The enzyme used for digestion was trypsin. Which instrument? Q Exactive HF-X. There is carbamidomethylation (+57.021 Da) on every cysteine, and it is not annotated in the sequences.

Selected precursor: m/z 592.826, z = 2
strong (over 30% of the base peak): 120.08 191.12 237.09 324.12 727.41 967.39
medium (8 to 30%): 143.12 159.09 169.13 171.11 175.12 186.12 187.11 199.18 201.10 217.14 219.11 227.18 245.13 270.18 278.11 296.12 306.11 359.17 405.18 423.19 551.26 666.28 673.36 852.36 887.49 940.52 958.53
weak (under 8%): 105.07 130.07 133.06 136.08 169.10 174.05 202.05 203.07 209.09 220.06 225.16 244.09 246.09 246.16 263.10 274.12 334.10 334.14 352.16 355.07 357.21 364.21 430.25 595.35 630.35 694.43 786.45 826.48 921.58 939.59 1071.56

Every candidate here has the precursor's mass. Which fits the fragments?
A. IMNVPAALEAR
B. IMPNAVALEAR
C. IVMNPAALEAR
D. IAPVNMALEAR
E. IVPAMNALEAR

A fits best. In terms of matched b and y ions, the counts are 10 for A, 5 for B, 6 for C, 3 for D and 4 for E.

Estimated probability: 0.99
Annotation:
175.12 → y1
217.14 → a2
245.13 → b2
246.16 → y2
359.17 → b3
364.21 → y7++
630.35 → y6
727.41 → y7
826.48 → y8
940.52 → y9
1071.56 → y10
Likely also present: LIATIGEQLAR (2+), giving b2 227.18, y6 673.36, y7 786.45, y8 887.49, y9 958.53